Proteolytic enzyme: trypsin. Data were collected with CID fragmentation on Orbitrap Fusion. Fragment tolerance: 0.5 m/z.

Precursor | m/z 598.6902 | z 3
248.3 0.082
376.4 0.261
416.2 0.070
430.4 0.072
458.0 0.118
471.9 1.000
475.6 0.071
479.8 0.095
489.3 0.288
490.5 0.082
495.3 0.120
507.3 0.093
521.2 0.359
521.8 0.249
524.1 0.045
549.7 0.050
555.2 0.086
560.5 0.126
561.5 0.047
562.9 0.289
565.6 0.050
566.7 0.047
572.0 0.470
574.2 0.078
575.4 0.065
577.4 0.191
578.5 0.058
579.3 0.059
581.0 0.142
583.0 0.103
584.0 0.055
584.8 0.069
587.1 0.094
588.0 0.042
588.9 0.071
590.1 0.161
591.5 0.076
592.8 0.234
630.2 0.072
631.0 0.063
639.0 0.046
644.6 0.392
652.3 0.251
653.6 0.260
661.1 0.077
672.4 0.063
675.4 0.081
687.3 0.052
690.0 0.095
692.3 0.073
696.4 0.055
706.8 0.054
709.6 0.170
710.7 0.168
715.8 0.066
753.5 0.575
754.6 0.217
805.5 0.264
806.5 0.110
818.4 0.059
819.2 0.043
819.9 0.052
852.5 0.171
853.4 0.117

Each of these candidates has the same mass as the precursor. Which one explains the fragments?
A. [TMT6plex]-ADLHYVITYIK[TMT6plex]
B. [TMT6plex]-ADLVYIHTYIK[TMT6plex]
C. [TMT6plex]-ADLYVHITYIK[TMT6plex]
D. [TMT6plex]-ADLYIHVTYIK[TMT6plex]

Answer: D
Matching the b and y ions to the spectrum gives 10 for A, 11 for B, 11 for C and 15 for D.

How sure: very high, 99%
Peak labels: y1 (376.4); y2 (489.3); y3 (652.3); y4 (753.5); y5 (852.5); y6(2+) (495.3); y9(2+) (690.0); b2 (416.2); b5 (805.5); b6(2+) (471.9); b7(2+) (521.2); b8(2+) (572.0); b9(2+) (653.6); b8-18(2+) (562.9); b9-18(2+) (644.6); precursor-18(3+) (592.8); y2 13C (490.5); y4 13C (754.6); b5 13C (806.5); y5 13C (853.4)